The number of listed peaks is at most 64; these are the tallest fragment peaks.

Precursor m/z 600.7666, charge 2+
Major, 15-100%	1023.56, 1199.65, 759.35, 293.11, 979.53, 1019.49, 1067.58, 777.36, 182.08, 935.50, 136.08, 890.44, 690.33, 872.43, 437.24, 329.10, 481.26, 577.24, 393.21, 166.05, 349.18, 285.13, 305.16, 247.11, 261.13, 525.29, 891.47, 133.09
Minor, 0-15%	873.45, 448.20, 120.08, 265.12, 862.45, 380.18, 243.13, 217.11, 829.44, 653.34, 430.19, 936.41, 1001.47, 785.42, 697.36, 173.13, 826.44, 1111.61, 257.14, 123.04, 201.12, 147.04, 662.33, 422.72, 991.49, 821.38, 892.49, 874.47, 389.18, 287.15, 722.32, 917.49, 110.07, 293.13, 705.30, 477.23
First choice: NPSEFFVDVM[+15.9949]
Confidence: 90%
Mods: oxidation on M10
Mass error: +1.5 ppm
Share of listed intensity explained: 5%
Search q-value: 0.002
Neutral mass: 1199.519 Da
Fragment matches:
y1+: 166.05
immonium F: 120.08
y2+: 265.12
b8+: 936.41
y2-CH4SO+: 201.12
b7+: 821.38
b6+: 722.32
Looks chimeric with: HFYELSLEY (2+, m/z 600.78): y1+ 182.08, b2+ 285.13, b3+ 448.20, b4+ 577.24, b5+ 690.33, b6+ 777.36, b7+ 890.44, b8+ 1019.49

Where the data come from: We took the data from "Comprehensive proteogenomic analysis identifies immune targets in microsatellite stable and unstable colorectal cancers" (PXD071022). Species of origin: Homo sapiens. Sample details: material: primary tumor tissue (colon); clinical group: gastrointestinal stromal tumor; extract: HLA class I peptides (W6/32 immunoprecipitation). No digest: the peptides were measured without adding a protease. Acquisition was done on Orbitrap Ascend.